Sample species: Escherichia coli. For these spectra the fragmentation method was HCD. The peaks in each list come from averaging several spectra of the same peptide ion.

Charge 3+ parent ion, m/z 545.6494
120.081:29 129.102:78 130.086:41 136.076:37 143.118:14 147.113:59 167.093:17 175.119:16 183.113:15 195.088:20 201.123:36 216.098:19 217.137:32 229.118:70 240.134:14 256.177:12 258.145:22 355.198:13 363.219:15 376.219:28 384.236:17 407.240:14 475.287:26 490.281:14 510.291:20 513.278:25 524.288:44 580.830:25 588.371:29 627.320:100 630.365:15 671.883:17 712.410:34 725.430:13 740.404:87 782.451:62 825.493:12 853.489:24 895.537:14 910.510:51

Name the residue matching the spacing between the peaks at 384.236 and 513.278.
The residue matching the gap of 129.042 is glutamate (E), residue mass 129.043.

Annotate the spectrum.
147.11 -> y1 +K, 376.22 -> y3 +TQ, 475.29 -> y4 +V, 588.37 -> y5 +L, 725.43 -> y6 +H, 363.22 -> y6^2, 782.45 -> y7 +G, 895.54 -> y8 +I, 256.18 -> b2 +RV, 384.24 -> b3 +Q, 513.28 -> b4 +E, 627.32 -> b5 +N, 740.40 -> b6 +L, 853.49 -> b7 +I, 910.51 -> b8 +G, 524.29 -> b9^2 +H, 580.83 -> b10^2 +L, 630.37 -> b11^2 +V, 129.10 -> y1-H2O, 130.09 -> y1-NH3, 258.15 -> y2-NH3, 120.08 -> b2-NH3^2, 671.88 -> b12-H2O^2, 712.41 -> a6, 825.49 -> a7, 167.09 -> int. GH-CO, 183.11 -> int. VT-H2O, 195.09 -> int. GH, 201.12 -> int. VT, 407.24 -> int. GHLV

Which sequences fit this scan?
RVQENLIGHLVTQK (99%)

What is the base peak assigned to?
You are looking at b5 at m/z 627.320, which corresponds to the first 5 residues (RVQEN), charge 1+.